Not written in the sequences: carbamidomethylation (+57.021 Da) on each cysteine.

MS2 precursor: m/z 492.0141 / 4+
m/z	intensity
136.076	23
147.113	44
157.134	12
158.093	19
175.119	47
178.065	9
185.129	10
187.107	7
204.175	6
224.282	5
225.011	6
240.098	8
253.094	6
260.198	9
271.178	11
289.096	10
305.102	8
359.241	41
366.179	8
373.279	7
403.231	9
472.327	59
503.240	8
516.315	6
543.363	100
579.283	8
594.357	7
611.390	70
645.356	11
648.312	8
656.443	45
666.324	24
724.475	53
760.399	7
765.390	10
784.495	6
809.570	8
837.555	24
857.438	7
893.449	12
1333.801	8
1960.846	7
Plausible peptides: {"VDVHQSVQCQQLALALR": "confident, 99%"}
Explained intensity: 54% | Backbone bonds with an ion: 10 of 16 | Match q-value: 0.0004 | From protein: 5-methyltetrahydropteroyltriglutamate--homocysteine S-methyltransferase (SMACR_05345, A0A8S8ZWH3) | Protein positions: 576-592 | Species: Sordaria macrospora | Neutral mass: 1964.027 Da
Matched peaks:
  157.134 internal LA-CO
  158.093 y1-NH3
  175.119 y1
  185.129 internal LA
  187.107 a2
  271.178 y2-NH3
  289.096 internal QC
  359.241 y3
  472.327 y4
  543.363 y5
  579.283 b5
  648.312 b6-H2O
  656.443 y6
  666.324 b6
  765.390 b7
  784.495 y7
  893.449 b8

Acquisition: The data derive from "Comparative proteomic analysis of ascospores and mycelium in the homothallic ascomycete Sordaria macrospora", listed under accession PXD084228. This sample is of Sordaria macrospora origin. Experimental condition: genotype: wild type; medium: SWG medium. Protein digestion was performed with trypsin. Run on Q Exactive HF, fragmented with HCD.